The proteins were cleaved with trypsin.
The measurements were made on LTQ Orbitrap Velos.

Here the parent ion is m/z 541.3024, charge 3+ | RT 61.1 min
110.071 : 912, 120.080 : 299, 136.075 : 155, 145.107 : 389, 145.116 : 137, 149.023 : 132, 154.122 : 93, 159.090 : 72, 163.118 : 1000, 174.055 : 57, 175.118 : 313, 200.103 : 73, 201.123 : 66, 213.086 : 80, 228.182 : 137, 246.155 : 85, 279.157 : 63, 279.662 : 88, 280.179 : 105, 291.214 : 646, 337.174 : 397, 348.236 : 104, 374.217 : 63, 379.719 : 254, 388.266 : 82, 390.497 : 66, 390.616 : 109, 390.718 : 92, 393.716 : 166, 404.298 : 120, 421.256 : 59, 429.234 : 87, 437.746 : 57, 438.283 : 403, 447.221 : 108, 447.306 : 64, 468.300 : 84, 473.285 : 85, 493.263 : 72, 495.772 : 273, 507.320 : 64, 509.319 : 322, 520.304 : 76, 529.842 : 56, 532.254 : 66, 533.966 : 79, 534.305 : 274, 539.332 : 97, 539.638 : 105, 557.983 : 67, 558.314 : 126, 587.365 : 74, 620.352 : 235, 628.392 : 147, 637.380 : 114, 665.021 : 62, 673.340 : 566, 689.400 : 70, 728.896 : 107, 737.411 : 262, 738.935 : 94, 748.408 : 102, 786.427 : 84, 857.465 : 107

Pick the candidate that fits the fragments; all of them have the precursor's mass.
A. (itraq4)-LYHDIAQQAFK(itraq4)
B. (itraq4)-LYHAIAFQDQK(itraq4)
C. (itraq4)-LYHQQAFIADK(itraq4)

A ((itraq4)-LYHDIAQQAFK(itraq4)).

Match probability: 99%
Ions assigned: 110.071 imm. H, 291.214 y1, 673.340 b4, 438.283 y2, 337.174 b4(2+), 509.319 y3, 120.080 imm. F, 620.352 y4-17, 393.716 b5(2+), 136.075 imm. Y, 558.314 b3, 637.380 y4, 857.465 b6, 748.408 y5-17, 279.662 b3(2+), 429.234 b6(2+), 786.427 b5, 200.103 int. AQ, 493.263 b7(2+), 421.256 b2